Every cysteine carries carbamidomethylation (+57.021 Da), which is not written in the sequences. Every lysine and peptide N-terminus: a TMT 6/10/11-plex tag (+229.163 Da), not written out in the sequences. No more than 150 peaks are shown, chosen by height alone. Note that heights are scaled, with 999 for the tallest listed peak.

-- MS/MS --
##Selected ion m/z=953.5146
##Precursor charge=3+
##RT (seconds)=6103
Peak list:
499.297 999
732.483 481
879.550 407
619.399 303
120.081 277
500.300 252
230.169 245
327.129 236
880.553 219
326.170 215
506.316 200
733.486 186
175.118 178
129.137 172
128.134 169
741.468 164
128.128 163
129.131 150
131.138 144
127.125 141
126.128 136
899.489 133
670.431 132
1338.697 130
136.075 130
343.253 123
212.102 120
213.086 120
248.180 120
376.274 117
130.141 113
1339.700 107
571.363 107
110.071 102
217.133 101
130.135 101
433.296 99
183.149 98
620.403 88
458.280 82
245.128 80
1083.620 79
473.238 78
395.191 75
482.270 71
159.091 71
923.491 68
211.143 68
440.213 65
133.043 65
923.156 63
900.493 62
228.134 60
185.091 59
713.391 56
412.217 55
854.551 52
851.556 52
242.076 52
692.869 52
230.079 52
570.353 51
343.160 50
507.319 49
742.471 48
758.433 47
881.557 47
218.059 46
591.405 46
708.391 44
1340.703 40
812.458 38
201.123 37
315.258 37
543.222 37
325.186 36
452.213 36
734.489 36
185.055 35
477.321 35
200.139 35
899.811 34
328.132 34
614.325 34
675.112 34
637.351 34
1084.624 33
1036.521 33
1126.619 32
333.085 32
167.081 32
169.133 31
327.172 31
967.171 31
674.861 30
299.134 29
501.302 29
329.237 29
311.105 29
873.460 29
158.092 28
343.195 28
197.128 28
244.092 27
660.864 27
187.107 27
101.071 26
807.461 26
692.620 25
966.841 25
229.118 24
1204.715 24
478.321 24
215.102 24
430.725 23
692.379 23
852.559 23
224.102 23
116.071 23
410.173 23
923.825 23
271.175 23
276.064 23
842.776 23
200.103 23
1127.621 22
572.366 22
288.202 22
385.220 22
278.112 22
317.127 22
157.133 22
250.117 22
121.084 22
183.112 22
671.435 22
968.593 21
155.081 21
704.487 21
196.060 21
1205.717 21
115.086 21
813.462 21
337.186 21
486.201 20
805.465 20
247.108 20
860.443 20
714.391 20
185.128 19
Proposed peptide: LYILFPLDCGVPDNLSVVDPNIR, firm, 99%
Formula: C128[13C]4H209N30[15N]O37S; Calculated monoisotopic mass: 2857.5251 Da; Explained intensity: 75%; Bonds covered: 15 of 22; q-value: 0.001; Source protein: Stimulator of interferon genes protein (Sting1, Q3TBT3); Species: Mus musculus; Measured neutral mass: 2857.522 Da
Annotated peaks:
- y4, 499.297
- b4, 732.483
- b5, 879.550
- b3, 619.399
- imm. F, 120.081
- y4+i, 500.300
- whole tag, 230.169
- PDN internal, 327.129
- b5+i, 880.553
- PLD internal, 326.170
- b2, 506.316
- b4+i, 733.486
- y1, 175.118
- reporter ion, 129.137
- reporter ion, 128.134
- reporter ion, 128.128
- reporter ion, 129.131
- reporter ion, 131.138
- reporter ion, 127.125
- reporter ion, 126.128
- y8, 899.489
- y12, 1338.697
- imm. Y, 136.075
- b1, 343.253
- PN internal, 212.102
- PD internal, 213.086
- reporter ion, 130.141
- y12+i, 1339.700
- FP-28 internal, 217.133
- reporter ion, 130.135
- PL-28 internal, 183.149
- b3+i, 620.403
- FP internal, 245.128
- FPLD internal, 473.238
- y4-17, 482.270
- PL internal, 211.143
- PDNL internal, 440.213
- imm. C(cam), 133.043
- y8+i, 900.493
- NL internal, 228.134
- PD-28 internal, 185.091
- y6, 713.391
- a5, 851.556
- DNL internal, 343.160
- b2+i, 507.319
- b5+2i, 881.557
- CG internal, 218.059
- a3, 591.405
- y12+2i, 1340.703
- y7, 812.458
- LS internal, 201.123
- a1, 315.258
- PLDCG internal, 543.222
- PNI internal, 325.186
- b4+2i, 734.489
- NL-28 internal, 200.139
- PDN internal+i, 328.132
- y5, 614.325
- y10, 1126.619
- DCG internal, 333.085
- VP-28 internal, 169.133
- PLD internal+i, 327.172
- y4+2i, 501.302
- y1-17, 158.092
- VP internal, 197.128
- SV internal, 187.107
- LD internal, 229.118
- b8, 1204.715
- VD internal, 215.102
- a5+i, 852.559
- y2-17, 271.175
- DC internal, 276.064
- y10+i, 1127.621
- y2, 288.202
- y3-17, 385.220
- CGV internal, 317.127
- imm. F+i, 121.084
- LS-18 internal, 183.112
- a4, 704.487
- b8+i, 1205.717
- y7+i, 813.462
- PLDC internal, 486.201
- y6+i, 714.391

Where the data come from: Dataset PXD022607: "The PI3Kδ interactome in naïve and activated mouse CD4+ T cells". Derived from Mus musculus. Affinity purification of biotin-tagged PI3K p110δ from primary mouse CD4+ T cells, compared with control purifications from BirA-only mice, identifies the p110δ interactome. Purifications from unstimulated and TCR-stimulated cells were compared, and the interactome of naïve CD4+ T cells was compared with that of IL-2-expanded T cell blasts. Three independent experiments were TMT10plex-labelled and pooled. Conditions of this sample: material: CD4+ T cell blasts; extract: streptavidin affinity purification; mixed: p110δ-AviTag vs control pull-down, unstimulated vs TCR-stimulated. Protein digestion was performed with trypsin. Fragment spectra were generated by HCD and measured on Q Exactive Plus.